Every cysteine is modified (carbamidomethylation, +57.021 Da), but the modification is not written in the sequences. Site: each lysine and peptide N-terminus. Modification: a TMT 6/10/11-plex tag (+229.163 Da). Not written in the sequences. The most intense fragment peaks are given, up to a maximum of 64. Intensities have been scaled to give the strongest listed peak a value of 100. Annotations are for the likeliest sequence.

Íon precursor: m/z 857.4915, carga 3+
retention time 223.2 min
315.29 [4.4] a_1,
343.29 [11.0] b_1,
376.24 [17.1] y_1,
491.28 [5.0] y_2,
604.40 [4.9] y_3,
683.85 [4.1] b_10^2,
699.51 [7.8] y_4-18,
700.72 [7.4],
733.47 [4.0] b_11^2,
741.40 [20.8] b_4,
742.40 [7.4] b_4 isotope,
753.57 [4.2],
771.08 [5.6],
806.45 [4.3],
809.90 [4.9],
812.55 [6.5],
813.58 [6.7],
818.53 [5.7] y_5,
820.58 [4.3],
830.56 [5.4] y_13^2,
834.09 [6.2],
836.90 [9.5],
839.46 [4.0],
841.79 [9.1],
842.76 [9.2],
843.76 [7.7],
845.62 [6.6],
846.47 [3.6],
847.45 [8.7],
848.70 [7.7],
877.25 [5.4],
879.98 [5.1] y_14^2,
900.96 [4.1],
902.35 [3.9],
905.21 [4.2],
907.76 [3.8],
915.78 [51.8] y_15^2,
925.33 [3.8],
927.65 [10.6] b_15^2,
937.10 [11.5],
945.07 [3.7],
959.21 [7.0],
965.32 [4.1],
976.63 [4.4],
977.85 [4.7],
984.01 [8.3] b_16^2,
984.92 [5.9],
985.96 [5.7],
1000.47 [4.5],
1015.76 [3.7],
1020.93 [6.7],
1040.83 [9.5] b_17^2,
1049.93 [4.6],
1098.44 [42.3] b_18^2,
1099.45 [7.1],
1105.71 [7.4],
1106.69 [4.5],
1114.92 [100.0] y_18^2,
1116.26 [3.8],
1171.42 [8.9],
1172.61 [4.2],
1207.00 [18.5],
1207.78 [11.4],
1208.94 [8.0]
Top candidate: LPWDAVGRLEVGTETIIDK [99%]
Modifications: only the fixed ones
Formula: C111[13C]8H194N26[15N]2O34
Calculated mass: 2569.4521 Da
Error: +0.2 ppm
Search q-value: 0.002
Species: Rattus norvegicus
Order taken from the database: P2-D4, G7-E10, G12-E14

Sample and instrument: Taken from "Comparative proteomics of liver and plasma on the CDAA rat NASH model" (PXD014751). The sample derives from Rattus norvegicus. The sample: strain: Han Wistar (RjHan:WI); time: 12 weeks on diet; diet: CDAA and CSAA animals mixed in one TMT plex. Protein cleavage by trypsin. How were the spectra acquired? On Orbitrap Fusion Lumos, using CID. Fragment m/z values are accurate only to about 0.5.